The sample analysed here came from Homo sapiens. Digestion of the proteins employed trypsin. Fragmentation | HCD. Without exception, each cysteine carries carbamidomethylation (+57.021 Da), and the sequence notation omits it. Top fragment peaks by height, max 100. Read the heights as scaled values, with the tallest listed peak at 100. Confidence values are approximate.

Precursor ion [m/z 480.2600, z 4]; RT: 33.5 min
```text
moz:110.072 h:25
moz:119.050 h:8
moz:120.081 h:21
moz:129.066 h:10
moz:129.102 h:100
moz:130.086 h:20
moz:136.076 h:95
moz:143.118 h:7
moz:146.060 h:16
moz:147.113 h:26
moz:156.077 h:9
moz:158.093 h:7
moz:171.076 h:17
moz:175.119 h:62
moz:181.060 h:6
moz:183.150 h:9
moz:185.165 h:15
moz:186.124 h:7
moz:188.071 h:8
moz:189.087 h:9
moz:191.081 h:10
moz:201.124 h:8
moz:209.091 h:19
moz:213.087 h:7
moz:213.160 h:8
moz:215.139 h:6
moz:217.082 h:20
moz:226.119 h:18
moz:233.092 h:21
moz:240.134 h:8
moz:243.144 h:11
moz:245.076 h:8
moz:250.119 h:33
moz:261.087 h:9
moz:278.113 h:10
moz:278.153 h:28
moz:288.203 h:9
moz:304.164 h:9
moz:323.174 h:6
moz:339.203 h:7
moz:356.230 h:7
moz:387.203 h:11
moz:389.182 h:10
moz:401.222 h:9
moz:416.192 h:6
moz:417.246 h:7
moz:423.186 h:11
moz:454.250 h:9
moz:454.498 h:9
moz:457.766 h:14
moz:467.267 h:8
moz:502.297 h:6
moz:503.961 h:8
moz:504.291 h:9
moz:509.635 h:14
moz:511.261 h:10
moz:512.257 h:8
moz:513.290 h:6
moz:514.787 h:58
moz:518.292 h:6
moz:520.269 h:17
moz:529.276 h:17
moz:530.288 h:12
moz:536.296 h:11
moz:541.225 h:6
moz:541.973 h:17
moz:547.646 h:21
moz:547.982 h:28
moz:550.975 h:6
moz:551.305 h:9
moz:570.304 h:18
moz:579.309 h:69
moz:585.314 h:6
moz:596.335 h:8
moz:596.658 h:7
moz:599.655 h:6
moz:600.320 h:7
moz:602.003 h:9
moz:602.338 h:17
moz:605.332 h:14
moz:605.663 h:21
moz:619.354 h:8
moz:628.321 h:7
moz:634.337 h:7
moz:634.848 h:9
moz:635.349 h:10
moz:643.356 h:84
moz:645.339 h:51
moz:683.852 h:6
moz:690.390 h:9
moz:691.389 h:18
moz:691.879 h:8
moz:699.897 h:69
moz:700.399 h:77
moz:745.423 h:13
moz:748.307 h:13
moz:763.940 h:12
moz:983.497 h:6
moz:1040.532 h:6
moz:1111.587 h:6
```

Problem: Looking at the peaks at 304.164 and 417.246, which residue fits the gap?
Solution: The gap amounts to 113.082; the matching residue is leucine or isoleucine (L/I) at residue mass 113.084.

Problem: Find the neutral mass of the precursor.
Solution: Neutral mass: 1917.011 Da; formula: (m/z − 1.00728) × 4.

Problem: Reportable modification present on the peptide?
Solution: Negative.

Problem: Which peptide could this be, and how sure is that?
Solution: NYNKLKENLRPMIER 90%

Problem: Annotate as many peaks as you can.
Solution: imm(Y) = 136.076, y10++ = 643.356, y11++ isotope = 700.399, y9++ = 579.309, y11++ = 699.897, y1 = 175.119, y8++ = 514.787, y5 = 645.339, a2 = 250.119, y13+++ isotope = 547.982, y13+++ = 547.646, y9-H2O++ = 570.304, y11-NH3++ = 691.389, y14+++ isotope = 602.338, y7++ = 457.766, y12+++ = 509.635, y12++ = 763.940, int(NK) = 243.144, y10-NH3++ isotope = 635.349, b2 = 278.113, y10-NH3++ = 634.848, b2-NH3 = 261.087, y6++ = 401.222, y2 = 304.164, y14+++ = 602.003, y3 = 417.246, int(NKL) = 356.230, y1-NH3 = 158.093, y5++ = 323.174

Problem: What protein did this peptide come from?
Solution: Dedicator of cytokinesis protein 8 (DOCK8, Q8NF50), residues 2049 to 2063.

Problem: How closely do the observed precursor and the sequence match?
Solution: The calculated m/z is 480.2636, so the error is -7.6 ppm.

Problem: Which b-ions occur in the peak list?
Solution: b2.